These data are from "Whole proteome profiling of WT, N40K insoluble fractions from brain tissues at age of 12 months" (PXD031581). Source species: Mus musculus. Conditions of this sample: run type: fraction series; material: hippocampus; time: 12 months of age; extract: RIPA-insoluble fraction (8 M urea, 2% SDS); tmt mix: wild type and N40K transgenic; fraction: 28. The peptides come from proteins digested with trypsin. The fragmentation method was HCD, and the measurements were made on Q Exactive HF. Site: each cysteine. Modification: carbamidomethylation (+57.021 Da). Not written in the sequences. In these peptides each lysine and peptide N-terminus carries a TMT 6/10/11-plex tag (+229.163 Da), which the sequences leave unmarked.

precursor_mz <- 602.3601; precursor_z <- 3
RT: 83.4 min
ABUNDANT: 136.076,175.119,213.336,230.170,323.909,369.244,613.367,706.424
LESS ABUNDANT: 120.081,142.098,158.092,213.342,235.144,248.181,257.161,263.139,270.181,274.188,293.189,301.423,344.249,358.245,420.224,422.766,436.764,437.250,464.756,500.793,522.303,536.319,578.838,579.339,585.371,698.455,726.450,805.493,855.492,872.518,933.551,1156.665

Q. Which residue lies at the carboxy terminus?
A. Arginine (R)

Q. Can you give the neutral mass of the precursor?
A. It comes to 1804.058 Da, via (m/z − 1.00728) × 3.

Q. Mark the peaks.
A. {"120.081": "imm. F", "136.076": "imm. Y", "158.092": "y_1-NH3", "175.119": "y_1", "230.170": "tag ion", "235.144": "int. VY-CO", "257.161": "y_2-NH3", "263.139": "int. VY", "270.181": "int. VGL", "274.188": "y_2", "420.224": "y_3-NH3", "436.764": "b_5 2+", "437.250": "y_3", "500.793": "b_6 2+", "536.319": "y_4", "578.838": "b_8 2+", "579.339": "y_10-H2O 2+", "613.367": "b_3-NH3", "706.424": "y_6", "726.450": "b_4-NH3", "805.493": "y_7", "855.492": "b_5-NH3", "872.518": "b_5", "933.551": "y_8", "1156.665": "b_8"}

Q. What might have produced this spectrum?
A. RPFIEQVGLVYVR, 0.99

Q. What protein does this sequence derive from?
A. RNA helicase aquarius (Aqr, Q8CFQ3), residues 581 to 593.

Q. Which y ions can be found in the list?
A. y1, y2, y3, y4, y6, y7 and y8.